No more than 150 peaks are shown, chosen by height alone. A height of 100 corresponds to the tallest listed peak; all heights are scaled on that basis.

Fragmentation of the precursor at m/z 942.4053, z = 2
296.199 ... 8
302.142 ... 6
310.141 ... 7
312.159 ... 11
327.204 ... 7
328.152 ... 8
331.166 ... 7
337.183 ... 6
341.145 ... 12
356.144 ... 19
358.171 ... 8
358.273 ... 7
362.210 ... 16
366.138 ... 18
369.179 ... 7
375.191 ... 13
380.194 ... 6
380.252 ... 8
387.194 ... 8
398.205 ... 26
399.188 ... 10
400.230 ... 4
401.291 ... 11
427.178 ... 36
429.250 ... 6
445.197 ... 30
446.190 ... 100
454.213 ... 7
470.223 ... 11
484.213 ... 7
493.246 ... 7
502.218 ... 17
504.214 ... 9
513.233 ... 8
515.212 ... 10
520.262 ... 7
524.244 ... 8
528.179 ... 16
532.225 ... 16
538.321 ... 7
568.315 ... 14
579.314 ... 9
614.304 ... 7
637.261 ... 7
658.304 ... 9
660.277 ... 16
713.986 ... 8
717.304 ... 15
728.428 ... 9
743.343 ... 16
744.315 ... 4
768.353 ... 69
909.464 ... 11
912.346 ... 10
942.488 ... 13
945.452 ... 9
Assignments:
446.19 → b5
768.35 → y7
398.21 → y3
341.15 → b4-H2O
515.21 → b6-H2O
513.23 → y4
637.26 → int(PTGDHE)
380.19 → y3-H2O
Best hit: PSSSSSYESGFPTGDHEL
Confidence in the match: fairly confident, 90%
Molecular formula: C80H114N20O33
Calculated mass: 1882.7857 Da
Protein match: Protein lifeguard 2 (Cadr_000016870, A0A5N4DGW6)
Protein positions: 71-88
Measured neutral mass: 1882.796 Da
Order taken from the database: P1-S5, S6-F11, P12-G14, H16-L18

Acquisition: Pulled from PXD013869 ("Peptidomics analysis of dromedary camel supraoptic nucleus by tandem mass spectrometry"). Sample source (organism): Camelus dromedarius. Experimental condition: run type: fraction series; material: supraoptic nucleus; setting: winter; extract: aqueous 2,5-dihydroxybenzoic acid extract, C18 HPLC fraction. Digestion enzyme: none used. MS instrument: impact HD.